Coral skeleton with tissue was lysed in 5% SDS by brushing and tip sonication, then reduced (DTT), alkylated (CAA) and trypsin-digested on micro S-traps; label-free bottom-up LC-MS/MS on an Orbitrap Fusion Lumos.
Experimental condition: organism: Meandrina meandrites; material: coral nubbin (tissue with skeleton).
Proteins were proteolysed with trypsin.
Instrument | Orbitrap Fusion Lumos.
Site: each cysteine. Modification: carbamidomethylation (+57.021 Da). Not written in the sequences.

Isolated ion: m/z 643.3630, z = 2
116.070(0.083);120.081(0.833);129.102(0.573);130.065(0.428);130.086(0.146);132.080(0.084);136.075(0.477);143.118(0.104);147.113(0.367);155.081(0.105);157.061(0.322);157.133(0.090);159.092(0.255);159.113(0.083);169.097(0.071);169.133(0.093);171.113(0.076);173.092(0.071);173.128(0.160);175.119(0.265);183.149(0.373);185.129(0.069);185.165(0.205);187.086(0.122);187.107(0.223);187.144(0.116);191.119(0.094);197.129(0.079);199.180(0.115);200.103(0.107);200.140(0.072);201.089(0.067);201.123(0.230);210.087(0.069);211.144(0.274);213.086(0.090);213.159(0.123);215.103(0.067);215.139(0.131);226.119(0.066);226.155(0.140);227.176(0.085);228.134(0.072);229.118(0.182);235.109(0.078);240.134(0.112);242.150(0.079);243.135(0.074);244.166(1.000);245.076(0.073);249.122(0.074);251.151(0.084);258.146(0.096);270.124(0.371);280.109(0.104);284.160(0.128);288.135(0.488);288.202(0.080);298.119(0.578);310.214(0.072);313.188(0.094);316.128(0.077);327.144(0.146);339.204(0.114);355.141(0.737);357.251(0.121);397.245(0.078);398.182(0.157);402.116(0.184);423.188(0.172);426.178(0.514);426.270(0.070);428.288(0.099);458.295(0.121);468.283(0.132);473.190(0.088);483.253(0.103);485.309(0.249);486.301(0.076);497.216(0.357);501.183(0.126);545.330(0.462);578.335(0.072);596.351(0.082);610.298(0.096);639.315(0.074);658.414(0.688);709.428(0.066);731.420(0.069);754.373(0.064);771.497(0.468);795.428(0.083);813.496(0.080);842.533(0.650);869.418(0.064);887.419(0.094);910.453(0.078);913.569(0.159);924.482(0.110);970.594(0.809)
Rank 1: EWGAALLSTLPK
Estimated confidence: 0.99
Modifications: none
Share of listed intensity explained: 55%
Bond coverage: 10 of 11
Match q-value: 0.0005
Precursor neutral mass: 1284.711 Da
Labelled peaks:
244.166	y2+
970.594	y10+
355.141	b3-H2O+
658.414	y6+
842.533	y8+
298.119	b2-H2O+
129.102	y1-H2O+
426.178	b4-H2O+
288.135	a2+
771.497	y7+
545.330	y5+
183.149	int(LP-CO)
147.113	y1+
497.216	b5-H2O+
211.144	int(LP)
159.092	imm(W)
201.123	int(LS)
173.128	int(LS-CO)
913.569	y9+
130.086	y1-NH3+
226.155	y2-H2O+
215.139	int(TL)
458.295	y4+
357.251	y3+
187.144	int(TL-CO)
199.180	int(LL-CO)
200.103	int(GAA)
610.298	b6-H2O+
313.188	int(GAAL)
157.133	int(AL-CO)
227.176	int(LL)
197.129	int(TL-H2O)
316.128	b2+
185.129	int(AL)